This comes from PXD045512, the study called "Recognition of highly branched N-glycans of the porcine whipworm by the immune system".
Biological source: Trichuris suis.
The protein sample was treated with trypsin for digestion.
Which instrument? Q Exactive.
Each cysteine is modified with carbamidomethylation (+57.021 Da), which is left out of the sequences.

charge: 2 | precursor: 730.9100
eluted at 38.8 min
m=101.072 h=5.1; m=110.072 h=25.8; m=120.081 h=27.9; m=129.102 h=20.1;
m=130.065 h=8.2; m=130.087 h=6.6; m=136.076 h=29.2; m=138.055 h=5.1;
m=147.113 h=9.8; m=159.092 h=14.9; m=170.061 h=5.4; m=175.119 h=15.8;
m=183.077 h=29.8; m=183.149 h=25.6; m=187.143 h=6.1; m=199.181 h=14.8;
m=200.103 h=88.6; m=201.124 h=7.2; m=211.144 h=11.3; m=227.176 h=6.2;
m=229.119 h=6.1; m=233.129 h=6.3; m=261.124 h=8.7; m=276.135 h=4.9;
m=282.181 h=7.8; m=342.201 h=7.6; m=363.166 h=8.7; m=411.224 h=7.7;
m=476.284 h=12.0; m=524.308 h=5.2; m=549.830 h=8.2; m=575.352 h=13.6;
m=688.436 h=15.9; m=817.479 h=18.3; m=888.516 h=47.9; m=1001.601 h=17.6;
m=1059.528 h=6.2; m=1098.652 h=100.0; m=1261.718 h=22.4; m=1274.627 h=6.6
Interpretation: AQYPIAELVSTLR - confident
PTMs: none; Elemental formula: C66H109N17O20; Calculated mass: 1459.8035 Da; Precursor error: +1.3 ppm; Source protein: NAD(P) transhydrogenase, mitochondrial (M513_09753, A0A085N4Z7); Residues: 983-995; Precursor neutral mass: 1459.805 Da
Fragment ions: 1098.652 [y(10)], 200.103 [b(2)], 888.516 [y(8)], 183.077 [b(2)-17], 136.076 [imm(Y)], 183.149 [int(PI-28)], 1261.718 [y(11)], 817.479 [y(7)], 1001.601 [y(9)], 688.436 [y(6)], 175.119 [y(1)], 575.352 [y(5)], 476.284 [y(4)], 211.144 [int(PI)], 261.124 [int(YP)], 363.166 [b(3)], 549.830 [y(10)^2], 282.181 [int(PIA)], 411.224 [int(PIAE)], 342.201 [int(ELV)], 233.129 [int(YP-28)], 524.308 [int(PIAEL)], 101.072 [imm(Q)]